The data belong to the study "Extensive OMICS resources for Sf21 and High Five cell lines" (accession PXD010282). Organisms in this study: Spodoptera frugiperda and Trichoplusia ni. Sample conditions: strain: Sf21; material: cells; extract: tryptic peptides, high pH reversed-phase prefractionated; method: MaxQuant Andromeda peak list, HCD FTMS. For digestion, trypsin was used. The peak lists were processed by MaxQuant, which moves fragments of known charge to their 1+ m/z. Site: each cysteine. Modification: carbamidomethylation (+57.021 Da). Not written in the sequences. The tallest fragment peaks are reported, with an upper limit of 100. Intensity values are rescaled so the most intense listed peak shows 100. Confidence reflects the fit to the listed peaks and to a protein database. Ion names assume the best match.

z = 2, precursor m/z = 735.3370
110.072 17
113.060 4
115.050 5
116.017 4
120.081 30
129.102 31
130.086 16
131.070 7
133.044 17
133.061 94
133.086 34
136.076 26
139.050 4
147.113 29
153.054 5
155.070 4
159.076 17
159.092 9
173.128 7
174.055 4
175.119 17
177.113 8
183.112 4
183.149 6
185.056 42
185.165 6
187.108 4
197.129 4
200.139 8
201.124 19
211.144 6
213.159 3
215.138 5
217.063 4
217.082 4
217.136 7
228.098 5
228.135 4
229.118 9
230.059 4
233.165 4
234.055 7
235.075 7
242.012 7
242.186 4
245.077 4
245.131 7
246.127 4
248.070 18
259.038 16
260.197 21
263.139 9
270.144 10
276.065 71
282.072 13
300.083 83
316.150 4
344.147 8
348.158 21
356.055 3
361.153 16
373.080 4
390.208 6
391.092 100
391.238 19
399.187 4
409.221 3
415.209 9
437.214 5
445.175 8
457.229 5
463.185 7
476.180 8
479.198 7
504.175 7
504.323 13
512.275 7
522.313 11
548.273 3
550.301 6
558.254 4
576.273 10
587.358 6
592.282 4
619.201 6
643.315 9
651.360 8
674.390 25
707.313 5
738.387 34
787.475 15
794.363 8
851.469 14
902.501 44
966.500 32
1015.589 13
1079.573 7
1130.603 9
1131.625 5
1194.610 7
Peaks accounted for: 147.113 (y1), 260.197 (y2), 391.238 (y3), 504.323 (y4), 651.360 (y5), 738.387 (y6), 851.469 (y7), 966.500 (y8), 1079.573 (y9), 1194.610 (y10), 276.065 (b2), 391.092 (b3), 504.175 (b4), 619.201 (b5), 129.102 (y1-18), 130.086 (y1-17), 242.186 (y2-18), 587.358 (y5-64), 674.390 (y6-64), 787.475 (y7-64), 902.501 (y8-64), 1015.589 (y9-64), 373.080 (b3-18), 248.070 (a2), 476.180 (a4), 316.150 (internal DIS), 344.147 (internal DID), 348.158 (internal ISM(ox)), 457.229 (internal DIDI), 463.185 (internal DISM(ox)), 479.198 (internal SM(ox)LM), 133.044 (imm(C(cam)))
Peptide call: DCDIDISM(ox)LMLK (near certain)
PTMs: oxidation on M8
Molecular formula: C60H104N14O22S3
Monoisotopic mass: 1468.6612 Da
Error: -1.2 ppm
Matched intensity: 45%
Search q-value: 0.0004
Measured neutral mass: 1468.659 Da